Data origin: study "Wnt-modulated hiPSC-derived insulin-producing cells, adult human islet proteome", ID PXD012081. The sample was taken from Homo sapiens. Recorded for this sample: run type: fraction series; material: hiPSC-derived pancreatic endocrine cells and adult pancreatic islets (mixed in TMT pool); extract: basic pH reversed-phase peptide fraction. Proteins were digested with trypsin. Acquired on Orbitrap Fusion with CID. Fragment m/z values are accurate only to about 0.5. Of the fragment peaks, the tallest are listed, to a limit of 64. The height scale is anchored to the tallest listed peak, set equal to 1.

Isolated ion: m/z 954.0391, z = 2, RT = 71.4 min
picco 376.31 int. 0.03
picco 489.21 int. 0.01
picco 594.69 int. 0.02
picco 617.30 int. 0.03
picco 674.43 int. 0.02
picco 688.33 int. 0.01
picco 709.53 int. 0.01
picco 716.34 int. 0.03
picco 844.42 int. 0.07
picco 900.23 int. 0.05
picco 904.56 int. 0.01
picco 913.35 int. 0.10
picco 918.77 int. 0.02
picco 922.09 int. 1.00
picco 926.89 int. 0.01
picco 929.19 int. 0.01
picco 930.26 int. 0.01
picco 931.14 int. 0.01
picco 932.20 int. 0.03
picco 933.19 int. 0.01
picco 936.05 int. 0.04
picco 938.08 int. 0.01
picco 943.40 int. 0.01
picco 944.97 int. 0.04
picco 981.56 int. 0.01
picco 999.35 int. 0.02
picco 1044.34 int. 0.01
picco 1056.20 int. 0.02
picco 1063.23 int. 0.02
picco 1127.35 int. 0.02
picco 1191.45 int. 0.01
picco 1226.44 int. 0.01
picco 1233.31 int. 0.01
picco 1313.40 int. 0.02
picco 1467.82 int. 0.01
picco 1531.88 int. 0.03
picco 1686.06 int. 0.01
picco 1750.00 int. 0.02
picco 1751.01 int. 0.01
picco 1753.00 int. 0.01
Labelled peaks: 376.31 y1, 674.43 y4, 844.42 y6, 617.30 b4, 716.34 b5, 1531.88 b13, 944.97 parent-H2O 2+
Proposed peptides:
  (tmt)-NSGEVM(ox)TVGINAIK(tmt) | 0.90
Mods: a TMT 6/10/11-plex tag on the N-terminus, oxidation on M6 and a TMT 6/10/11-plex tag on K14
Chemical formula: C76[13C]8H145N19[15N]2O26S
Matched intensity: 14%
Bond coverage: 5 of 13
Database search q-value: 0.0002
Source protein: Protein SDA1 homolog (SDAD1, Q9NVU7)
Taxon: Homo sapiens